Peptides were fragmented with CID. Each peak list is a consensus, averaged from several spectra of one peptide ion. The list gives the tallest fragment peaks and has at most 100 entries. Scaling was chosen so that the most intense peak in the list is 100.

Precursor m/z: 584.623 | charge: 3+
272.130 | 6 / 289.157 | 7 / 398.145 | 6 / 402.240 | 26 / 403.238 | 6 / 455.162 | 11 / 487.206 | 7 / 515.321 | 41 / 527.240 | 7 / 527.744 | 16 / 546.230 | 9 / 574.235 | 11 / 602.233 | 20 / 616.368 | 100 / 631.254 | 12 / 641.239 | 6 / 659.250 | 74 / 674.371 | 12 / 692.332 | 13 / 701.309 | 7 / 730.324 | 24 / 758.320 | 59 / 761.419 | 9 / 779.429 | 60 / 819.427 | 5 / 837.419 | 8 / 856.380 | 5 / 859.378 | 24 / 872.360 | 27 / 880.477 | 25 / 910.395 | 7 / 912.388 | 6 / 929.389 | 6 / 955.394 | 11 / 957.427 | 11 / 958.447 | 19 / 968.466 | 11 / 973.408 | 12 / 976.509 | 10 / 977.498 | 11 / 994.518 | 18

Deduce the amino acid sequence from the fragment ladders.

Since the precursor at m/z 584.623 has charge 3+, its neutral mass is 1750.847 Da.

Series: y; read from: C-terminus; start: water plus a proton (19.018):
y2 289.157: +270.139 = a gap (could be N + R, in either order)
y3 402.240: +113.083 = L/I
y4 515.321: +113.081 = L/I
y5 616.368: +101.047 = T
y6 779.429: +163.061 = Y
y7 880.477: +101.048 = T
y8 994.518: +114.041 = N
Difference between MH+ and the last y ion: 757.34 = a gap that this step does not resolve

Starting from a proton (1.007), the b series reads from the N-terminus:
b? 398.145: +397.138 = a gap that this step does not resolve
b? 455.162: +57.017 = G
b? 602.233: +147.071 = F
b? 659.250: +57.017 = G
b? 758.320: +99.070 = V
b? 872.360: +114.040 = N
b? 973.408: +101.048 = T

Together the steps give {397.138}GFGVNTYTLL{270.139}, with each open stretch written as its mass. L stands for leucine or isoleucine, which have the same mass.

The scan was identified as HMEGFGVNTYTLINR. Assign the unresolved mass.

397.138 = HME (calculated 397.142)
270.139 = NR (calculated 270.144)
Its calculated mass is 1750.846 Da, and the precursor gives 1750.847.

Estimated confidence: very high, 99%
Peak assignments:
272.130  y2-NH3
289.157  y2
398.145  b3
402.240  y3
403.238  y3 M+1
455.162  b4
487.206  b9^2
515.321  y4
574.235  a5
602.233  b5
616.368  y5
631.254  a6
641.239  b6-H2O
659.250  b6
730.324  a7
758.320  b7
761.419  y6-H2O
779.429  y6
872.360  b8
880.477  y7
955.394  b9-H2O
973.408  b9
976.509  y8-H2O
977.498  y8-NH3
994.518  y8